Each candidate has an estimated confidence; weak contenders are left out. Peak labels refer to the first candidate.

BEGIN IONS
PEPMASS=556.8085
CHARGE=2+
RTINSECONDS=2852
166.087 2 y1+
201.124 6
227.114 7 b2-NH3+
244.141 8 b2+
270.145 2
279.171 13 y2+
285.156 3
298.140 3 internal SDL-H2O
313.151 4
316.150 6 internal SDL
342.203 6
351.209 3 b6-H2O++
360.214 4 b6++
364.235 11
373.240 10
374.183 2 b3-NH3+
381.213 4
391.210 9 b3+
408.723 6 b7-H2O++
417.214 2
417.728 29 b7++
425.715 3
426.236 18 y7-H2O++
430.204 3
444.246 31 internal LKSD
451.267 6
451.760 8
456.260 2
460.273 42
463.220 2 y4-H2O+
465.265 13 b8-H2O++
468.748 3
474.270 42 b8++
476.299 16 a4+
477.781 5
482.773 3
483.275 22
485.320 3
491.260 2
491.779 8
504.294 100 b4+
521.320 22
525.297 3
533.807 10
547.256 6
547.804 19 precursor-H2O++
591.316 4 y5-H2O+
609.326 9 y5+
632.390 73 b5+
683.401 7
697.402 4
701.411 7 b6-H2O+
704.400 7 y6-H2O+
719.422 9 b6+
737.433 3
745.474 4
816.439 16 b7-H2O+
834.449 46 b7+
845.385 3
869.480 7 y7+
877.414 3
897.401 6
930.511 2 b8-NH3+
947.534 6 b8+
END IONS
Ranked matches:
  SRFLKSDLF - 99%
Modified residues: none | Mass error: -0.1 ppm | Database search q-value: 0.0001 | Organism: Homo sapiens | Measured neutral mass: 1111.602 Da

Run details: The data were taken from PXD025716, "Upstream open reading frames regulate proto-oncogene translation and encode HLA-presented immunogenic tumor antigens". The biological source of the sample is Homo sapiens. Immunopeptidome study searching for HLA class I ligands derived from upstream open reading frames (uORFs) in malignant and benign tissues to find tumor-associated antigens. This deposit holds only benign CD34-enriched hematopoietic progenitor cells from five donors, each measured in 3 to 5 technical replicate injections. Experimental condition: material: CD34-enriched hematopoietic progenitor cells from mobilized blood; clinical group: benign (no hematological malignancy); extract: HLA class I peptides (W6/32 immunoaffinity); method: nano-LC-MS/MS, Orbitrap Fusion Lumos, CID, positive. Protease digestion: not performed. The fragments were produced by CID.